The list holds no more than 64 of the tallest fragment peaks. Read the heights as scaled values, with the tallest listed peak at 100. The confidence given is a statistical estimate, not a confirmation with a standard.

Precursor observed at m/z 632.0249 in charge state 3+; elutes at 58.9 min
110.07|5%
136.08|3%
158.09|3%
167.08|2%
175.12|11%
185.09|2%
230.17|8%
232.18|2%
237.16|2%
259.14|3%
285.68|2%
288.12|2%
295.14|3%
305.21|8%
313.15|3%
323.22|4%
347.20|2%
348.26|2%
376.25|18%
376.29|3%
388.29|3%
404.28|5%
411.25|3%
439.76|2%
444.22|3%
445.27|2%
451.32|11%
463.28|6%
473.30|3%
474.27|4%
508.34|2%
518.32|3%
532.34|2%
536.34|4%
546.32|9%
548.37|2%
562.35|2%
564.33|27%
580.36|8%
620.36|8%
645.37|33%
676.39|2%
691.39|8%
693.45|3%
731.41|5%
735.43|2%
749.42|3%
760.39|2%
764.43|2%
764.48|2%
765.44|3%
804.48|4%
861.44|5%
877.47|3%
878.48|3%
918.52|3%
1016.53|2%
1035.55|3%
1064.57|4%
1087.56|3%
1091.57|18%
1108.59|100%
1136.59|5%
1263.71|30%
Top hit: [+304.2071]-APPPTAGSM[+15.9949]AIEK[+304.2071]
How sure: very high
Molecular formula: C71[13C]14H142N16[15N]4O25S; Error: +0.1 ppm; Bond coverage: 6 of 12; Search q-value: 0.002; Protein: Small subunit processome component 20 homolog (Utp20, Q5XG71); Location: 454-466; Precursor neutral mass: 1893.053 Da
Fragment matches:
451.32  y1
580.36  y2
693.45  y3
764.48  y4
376.25  b1
473.30  b2
562.35  y2-H2O
1108.59  y8-H2O
348.26  a1
305.21  cleaved tag
Probable second peptide in the scan: [+304.2071]-VTDALNATR, 2+, precursor 632.86. Ions: y1 175.12, y3 347.20, b3 620.36, y6 645.37, b4 691.39, y7 760.39, b5 804.48, y8 861.44, b6 918.52

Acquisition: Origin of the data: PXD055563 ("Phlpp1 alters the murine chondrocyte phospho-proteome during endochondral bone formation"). Sample source (organism): Mus musculus. Sample details: material: chondrocytes; extract: total protein (unenriched); fraction: 03. The enzyme used for digestion was trypsin. The instrument used was Orbitrap Fusion Lumos.